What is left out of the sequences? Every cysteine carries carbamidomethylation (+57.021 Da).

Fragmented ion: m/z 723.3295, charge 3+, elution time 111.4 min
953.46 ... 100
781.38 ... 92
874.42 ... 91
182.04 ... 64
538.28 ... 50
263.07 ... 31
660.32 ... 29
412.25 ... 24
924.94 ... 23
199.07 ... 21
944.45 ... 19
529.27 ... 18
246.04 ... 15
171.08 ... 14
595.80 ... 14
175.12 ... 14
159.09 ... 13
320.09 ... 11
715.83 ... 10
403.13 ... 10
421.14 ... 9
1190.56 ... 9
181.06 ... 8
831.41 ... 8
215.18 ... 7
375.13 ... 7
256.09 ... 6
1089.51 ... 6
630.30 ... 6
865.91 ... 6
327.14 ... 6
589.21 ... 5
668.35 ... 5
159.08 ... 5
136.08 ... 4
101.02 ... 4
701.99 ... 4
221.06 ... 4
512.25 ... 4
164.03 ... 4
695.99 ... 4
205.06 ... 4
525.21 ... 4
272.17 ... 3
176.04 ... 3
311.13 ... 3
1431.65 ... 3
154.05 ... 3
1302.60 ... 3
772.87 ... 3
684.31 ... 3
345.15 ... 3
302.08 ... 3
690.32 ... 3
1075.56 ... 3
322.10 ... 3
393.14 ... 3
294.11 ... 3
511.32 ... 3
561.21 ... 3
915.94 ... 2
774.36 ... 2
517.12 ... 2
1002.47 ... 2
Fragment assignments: y1 (175.12), y4 (529.27), y8 (1075.56), y8++ (538.28), y9++ (595.80), y10++ (660.32), y12++ (781.38), y13++ (874.42), y14++ (924.94), y15++ (953.46), b2 (263.07), b3 (320.09), b4 (421.14), y4-NH3 (512.25), y5-NH3 (668.35), y6-NH3 (831.41), y10-NH3 (1302.60), y11-NH3 (1431.65), y11-H2O++ (715.83), y12-NH3++ (772.87), y13-NH3++ (865.91), y14-H2O++ (915.94), y15-H2O++ (944.45), b2-CH4SO (199.07), b3-CH4SO (256.09), b3-H2O (302.08), b4-H2O (403.13), b5-H2O (589.21), a4 (393.14), p-CH4SO+++ (701.99), internal-GT (159.08), internal-M(+15.99)G (205.06), internal-GTW-H2O (327.14), internal-GTW (345.15), imm. Y (136.08), imm. W (159.09)
Best match: DM(+15.99)GTWLEEDNIYRPQER
Conf.: high
Close rivals: none found
Modified residues: oxidation on M2 | Monoisotopic mass: 2166.9640 Da | Precursor error: +1.2 ppm | Share of listed intensity explained: 75% | Bond coverage: 9 of 16 | Precursor neutral mass: 2166.967 Da | Order not fixed by the main ion series: D1-M2, L6-E7, N10-R13, P14-E16

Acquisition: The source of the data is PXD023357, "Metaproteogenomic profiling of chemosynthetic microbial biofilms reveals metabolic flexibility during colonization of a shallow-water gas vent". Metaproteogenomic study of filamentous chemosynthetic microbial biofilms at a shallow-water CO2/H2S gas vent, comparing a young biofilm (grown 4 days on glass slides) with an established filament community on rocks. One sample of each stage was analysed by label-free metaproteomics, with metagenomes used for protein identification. The protease used was trypsin.